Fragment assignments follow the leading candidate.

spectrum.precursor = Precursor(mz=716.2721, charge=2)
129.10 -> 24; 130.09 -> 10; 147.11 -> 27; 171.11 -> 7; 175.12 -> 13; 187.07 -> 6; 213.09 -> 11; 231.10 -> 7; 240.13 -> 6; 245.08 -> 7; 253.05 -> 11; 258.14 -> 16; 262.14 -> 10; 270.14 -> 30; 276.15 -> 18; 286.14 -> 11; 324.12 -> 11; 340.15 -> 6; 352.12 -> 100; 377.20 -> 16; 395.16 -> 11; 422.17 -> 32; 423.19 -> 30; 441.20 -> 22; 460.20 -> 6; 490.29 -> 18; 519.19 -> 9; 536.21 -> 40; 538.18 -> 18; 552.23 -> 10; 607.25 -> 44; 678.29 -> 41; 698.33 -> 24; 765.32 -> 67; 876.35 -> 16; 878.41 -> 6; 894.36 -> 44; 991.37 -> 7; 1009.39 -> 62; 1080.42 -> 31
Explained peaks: {"y1 +K": 147.11, "y2 +D": 262.14, "y3 +C[+57.0215]": 422.17, "y4 +N": 536.21, "y5 +A": 607.25, "y6 +A": 678.29, "y7 +S": 765.32, "y8 +E": 894.36, "y9 +D": 1009.39, "y10 +A": 1080.42, "b2 +TC[+47.9847]": 253.05, "b3 +V": 352.12, "b5 +AD": 538.18, "y1-H2O": 129.10, "y1-NH3": 130.09, "y4-NH3": 519.19, "y8-H2O": 876.35, "y9-H2O": 991.37, "a3": 324.12, "VA internal": 171.11, "AD internal": 187.07, "DE internal": 245.08, "VAD internal": 286.14}
Match: TC[+47.9847]VADESAANC[+57.0215]DK
Confidence in the match: 90%
Mods: trioxidation on C2 and carbamidomethylation on C11 | Backbone bonds with an ion: 11 of 12 | Organism: Mus musculus | Measured neutral mass: 1430.530 Da | Order not shown by the fragments: T1-C2

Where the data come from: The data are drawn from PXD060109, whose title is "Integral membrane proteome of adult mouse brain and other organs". The biological source of the sample is Mus musculus. Experimental condition: genotype: wild type; material: lung; extract: integral membrane fraction (carbonate-extracted); time: adult. Proteolysis: trypsin.